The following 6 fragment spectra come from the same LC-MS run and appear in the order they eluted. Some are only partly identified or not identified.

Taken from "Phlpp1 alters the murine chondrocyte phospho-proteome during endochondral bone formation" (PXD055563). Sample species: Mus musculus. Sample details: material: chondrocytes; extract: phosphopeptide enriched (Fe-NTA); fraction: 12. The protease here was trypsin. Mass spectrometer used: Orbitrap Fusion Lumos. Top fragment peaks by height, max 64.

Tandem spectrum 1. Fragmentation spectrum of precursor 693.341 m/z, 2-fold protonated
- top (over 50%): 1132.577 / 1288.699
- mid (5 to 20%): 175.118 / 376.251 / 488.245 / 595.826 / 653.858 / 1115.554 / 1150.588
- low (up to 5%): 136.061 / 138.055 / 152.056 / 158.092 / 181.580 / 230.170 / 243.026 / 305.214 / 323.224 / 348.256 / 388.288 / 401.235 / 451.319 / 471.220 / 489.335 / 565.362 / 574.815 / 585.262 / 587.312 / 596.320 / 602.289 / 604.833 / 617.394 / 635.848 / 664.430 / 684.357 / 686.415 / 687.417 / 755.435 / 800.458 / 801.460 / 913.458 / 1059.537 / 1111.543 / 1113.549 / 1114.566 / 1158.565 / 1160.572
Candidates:
1. [TMTpro]-ALQS[Phospho]NPSER (prob. 0.90)
Chemical formula: C48[13C]7H94N15[15N]2O22P
Protein match: Tumor-associated glycoprotein E4 (Pvr, Q60977)
Residues: 385-393
Explained peaks:
- 175.118: y1+
- 488.245: y4+
- 376.251: b1+
- 602.289: y5+
- 489.335: b2+
- 305.214: intact tag
- 348.256: a1+
- 471.220: y4-NH3+
- 800.458: b5-H3PO4+
- 617.394: b3+
- 585.262: y5-NH3+
- 686.415: b4-H3PO4+
- 158.092: y1-NH3+

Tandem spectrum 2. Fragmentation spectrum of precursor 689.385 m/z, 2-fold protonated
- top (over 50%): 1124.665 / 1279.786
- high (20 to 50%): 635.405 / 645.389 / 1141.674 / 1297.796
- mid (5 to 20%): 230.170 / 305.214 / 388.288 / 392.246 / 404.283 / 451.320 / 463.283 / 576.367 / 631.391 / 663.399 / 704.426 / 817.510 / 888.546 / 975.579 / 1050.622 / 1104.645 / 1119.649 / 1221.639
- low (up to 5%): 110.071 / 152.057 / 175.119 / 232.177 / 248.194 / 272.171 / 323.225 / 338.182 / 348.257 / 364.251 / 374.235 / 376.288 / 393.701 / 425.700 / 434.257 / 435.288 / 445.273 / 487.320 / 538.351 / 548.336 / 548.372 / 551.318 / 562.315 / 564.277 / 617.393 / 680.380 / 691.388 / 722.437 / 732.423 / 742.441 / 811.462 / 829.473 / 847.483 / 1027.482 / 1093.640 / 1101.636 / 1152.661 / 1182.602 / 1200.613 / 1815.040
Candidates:
1. [TMTpro]-SALS[Phospho]PSK[TMTpro] (prob. 0.99)
Chemical formula: C45[13C]14H103N10[15N]4O20P
Protein match: E3 SUMO-protein ligase RanBP2 (Ranbp2, Q9ERU9)
Residues: 2110-2116
Explained peaks:
- 635.405: y3+
- 645.389: b4-H3PO4+
- 451.320: y1+
- 463.283: b2+
- 392.246: b1+
- 305.214: intact tag
- 576.367: b3+
- 704.426: y4-H3PO4+
- 817.510: y5-H3PO4+
- 888.546: y6-H3PO4+
- 538.351: y2+
- 548.372: a3+
- 445.273: b2-H2O+
- 617.393: y3-H2O+
- 829.473: b6-H3PO4+
- 435.288: a2+
- 742.441: b5-H3PO4+
- 680.380: p-H2O++
- 364.251: a1+

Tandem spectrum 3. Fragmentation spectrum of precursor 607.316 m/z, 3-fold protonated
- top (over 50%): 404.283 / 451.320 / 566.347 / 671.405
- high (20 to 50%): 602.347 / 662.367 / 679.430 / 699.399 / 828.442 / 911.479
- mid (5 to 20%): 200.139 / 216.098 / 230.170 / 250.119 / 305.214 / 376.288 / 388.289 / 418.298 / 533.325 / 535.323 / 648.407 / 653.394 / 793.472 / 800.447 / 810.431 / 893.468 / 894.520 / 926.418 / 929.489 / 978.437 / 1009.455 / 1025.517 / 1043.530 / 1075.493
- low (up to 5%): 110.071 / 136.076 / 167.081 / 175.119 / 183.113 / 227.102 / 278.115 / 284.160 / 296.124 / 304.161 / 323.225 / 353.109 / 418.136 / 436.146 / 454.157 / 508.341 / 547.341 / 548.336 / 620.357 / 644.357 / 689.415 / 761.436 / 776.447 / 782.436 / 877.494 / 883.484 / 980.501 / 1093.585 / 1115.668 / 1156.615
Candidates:
1. [TMTpro]-VES[Phospho]PETNIDK[TMTpro] (prob. 0.99)
Chemical formula: C63[13C]14H129N14[15N]4O29P
Protein match: Zinc finger CCCH domain-containing protein 11A (Zc3h11a, Q6NZF1)
Residues: 310-319
Explained peaks:
- 566.347: y2+
- 451.320: y1+
- 404.283: b1+
- 602.347: b3-H3PO4+
- 828.442: b5-H3PO4+
- 699.399: b4-H3PO4+
- 679.430: y3+
- 305.214: intact tag
- 533.325: b2+
- 929.489: b6-H3PO4+
- 216.098: int TN
- 793.472: y4+
- 376.288: a1+
- 1043.530: b7-H3PO4+
- 926.418: b5+
- 894.520: y5+
- 1009.455: b6-H2O+
- 776.447: y4-NH3+
- 548.336: y2-H2O+
- 1156.615: b8-H3PO4+
- 227.102: int PE
- 877.494: y5-NH3+

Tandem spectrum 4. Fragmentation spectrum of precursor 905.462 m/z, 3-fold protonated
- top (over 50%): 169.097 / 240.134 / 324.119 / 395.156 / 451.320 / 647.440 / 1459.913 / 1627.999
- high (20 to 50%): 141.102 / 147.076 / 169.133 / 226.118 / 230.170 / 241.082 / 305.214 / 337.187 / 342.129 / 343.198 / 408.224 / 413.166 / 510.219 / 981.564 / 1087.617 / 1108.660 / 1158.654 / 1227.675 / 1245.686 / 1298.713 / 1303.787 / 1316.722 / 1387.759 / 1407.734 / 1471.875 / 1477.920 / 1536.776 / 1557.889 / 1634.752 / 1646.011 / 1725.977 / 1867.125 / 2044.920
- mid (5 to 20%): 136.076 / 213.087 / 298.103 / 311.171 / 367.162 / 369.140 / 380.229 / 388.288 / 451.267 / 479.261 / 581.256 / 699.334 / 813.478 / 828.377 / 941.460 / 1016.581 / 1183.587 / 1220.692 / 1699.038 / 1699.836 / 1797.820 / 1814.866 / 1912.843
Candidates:
1. [Acetyl]-S[Phospho]ETAPAAPAAPAPAEK[TMTpro]T[Phospho]PVK[TMTpro] (prob. 0.60)
2. [Acetyl]-SET[Phospho]APAAPAAPAPAEK[TMTpro]T[Phospho]PVK[TMTpro] (prob. 0.40)
Same sequence; the site is what is uncertain.
Protein match: Histone H1.4 (H1-4, P43274)
Residues: 2-21
Explained peaks under the best match:
- 1459.913: y8-H3PO4+
- 240.134: int APA
- 1627.999: y10-H3PO4+
- 647.440: y3+
- 451.320: y1+
- 342.129: b3-H3PO4+
- 1867.125: y13-H3PO4+
- 413.166: b4-H3PO4+
- 408.224: int PAAPA
- 1725.977: y10+
- 1557.889: y8+
- 241.082: b2-H3PO4+
- 305.214: intact tag
- 337.187: int PAAP
- 510.219: b5-H3PO4+
- 479.261: int PAAPAA
- 581.256: b6-H3PO4+
- 1699.038: y11-H3PO4+
- 311.171: int APAA

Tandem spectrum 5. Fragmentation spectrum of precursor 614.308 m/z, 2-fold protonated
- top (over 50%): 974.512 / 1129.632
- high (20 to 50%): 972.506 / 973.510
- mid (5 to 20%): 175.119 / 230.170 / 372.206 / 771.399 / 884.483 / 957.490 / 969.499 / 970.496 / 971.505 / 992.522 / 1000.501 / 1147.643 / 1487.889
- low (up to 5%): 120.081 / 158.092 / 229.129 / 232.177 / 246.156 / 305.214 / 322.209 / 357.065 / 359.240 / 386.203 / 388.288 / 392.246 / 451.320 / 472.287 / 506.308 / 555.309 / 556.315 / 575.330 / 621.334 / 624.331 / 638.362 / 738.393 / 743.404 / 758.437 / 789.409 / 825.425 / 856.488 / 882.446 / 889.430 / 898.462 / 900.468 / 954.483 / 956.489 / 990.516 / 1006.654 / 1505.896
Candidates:
1. [TMTpro]-SYS[Phospho]FIAR (prob. 0.99)
Chemical formula: C47[13C]7H84N11[15N]2O17P
Protein match: Calcium homeostasis endoplasmic reticulum protein (Cherp, Q8CGZ0)
Residues: 911-917
Explained peaks:
- 175.119: y1+
- 771.399: b4-H3PO4+
- 884.483: b5-H3PO4+
- 624.331: b3-H3PO4+
- 506.308: y4+
- 246.156: y2+
- 392.246: b1+
- 229.129: y2-NH3+
- 305.214: intact tag
- 158.092: y1-NH3+
- 738.393: y6-H3PO4+
- 555.309: b2+
- 359.240: y3+
- 120.081: immonium F
- 575.330: y5-H3PO4+

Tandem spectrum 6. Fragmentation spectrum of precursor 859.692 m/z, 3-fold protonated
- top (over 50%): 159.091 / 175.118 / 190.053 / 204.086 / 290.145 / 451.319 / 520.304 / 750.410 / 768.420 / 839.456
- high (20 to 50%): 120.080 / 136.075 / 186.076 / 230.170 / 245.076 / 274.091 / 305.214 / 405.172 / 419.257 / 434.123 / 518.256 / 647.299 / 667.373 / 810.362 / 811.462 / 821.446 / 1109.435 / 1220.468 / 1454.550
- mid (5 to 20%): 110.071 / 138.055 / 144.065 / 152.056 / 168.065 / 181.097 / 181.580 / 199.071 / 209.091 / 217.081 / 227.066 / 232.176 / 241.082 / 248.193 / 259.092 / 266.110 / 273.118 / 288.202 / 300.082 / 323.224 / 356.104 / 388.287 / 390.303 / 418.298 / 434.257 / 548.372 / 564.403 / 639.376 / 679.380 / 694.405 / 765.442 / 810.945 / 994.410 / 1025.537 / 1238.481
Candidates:
1. [TMTpro]-NTFTAWSEEDS[Phospho]DYEIDDR (prob. 0.99)
Chemical formula: C101[13C]7H155N24[15N]2O45P
Protein match: La-related protein 1 (Larp1, Q6ZQ58)
Residues: 598-615
Explained peaks:
- 159.091: immonium W
- 839.456: b5+
- 290.145: y2+
- 750.410: b4-H2O+
- 768.420: b4+
- 520.304: b2+
- 175.118: y1+
- 810.362: y6+
- 1109.435: y9-H3PO4+
- 1454.550: y12-H3PO4+
- 667.373: b3+
- 405.172: y3+
- 120.080: immonium F
- 305.214: intact tag
- 821.446: b5-H2O+
- 518.256: y4+
- 419.257: b1+
- 647.299: y5+
- 136.075: immonium Y
- 245.076: int ED
- 811.462: a5+
- 217.081: int SE
- 227.066: int ED-H2O
- 994.410: y8-H3PO4+
- 639.376: a3+
- 241.082: int EE-H2O
- 259.092: int EE
- 199.071: int SE-H2O
- 1238.481: y10-H3PO4+
- 273.118: y2-NH3+
- 1025.537: b6+